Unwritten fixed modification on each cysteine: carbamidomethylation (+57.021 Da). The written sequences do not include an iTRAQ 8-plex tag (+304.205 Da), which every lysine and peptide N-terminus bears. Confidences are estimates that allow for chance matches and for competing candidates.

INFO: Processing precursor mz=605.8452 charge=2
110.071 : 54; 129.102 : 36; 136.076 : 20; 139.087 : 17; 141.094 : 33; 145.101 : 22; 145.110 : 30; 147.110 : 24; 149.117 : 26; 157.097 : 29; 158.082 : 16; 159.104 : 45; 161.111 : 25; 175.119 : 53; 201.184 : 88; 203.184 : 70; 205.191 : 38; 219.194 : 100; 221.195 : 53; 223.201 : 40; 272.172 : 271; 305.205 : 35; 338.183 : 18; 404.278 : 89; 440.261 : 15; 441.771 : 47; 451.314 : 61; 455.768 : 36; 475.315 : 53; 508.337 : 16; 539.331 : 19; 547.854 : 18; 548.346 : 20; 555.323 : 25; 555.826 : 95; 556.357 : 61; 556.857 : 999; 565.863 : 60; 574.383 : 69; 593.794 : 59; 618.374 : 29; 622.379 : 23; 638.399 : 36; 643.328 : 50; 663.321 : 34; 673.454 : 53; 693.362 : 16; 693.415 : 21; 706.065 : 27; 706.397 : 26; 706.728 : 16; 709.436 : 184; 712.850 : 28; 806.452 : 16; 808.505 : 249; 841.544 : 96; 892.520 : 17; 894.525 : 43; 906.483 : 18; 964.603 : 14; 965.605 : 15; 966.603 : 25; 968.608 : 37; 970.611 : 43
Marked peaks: y1 +R 175.119, y2 +P 272.172, b1 +V 404.278, b2 +A 475.315, b3 +V 574.383, b4 +V 673.454, y4-H3PO4 440.261, y5-H3PO4 539.331, y6-H3PO4 638.399, y7-H3PO4 709.436, b6-H3PO4 841.544, prec-H3PO4++ 556.857
Top hit: VAVVVS[Phospho]PR (prob. 99%)
Modifications: phosphorylation on S6
Precursor error: -2.5 ppm
Explained intensity: 48%

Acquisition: The biological source of the sample is Phaeodactylum tricornutum. Recorded for this sample: material: cells; fraction: fraction 2. Acquired on LTQ Orbitrap Velos.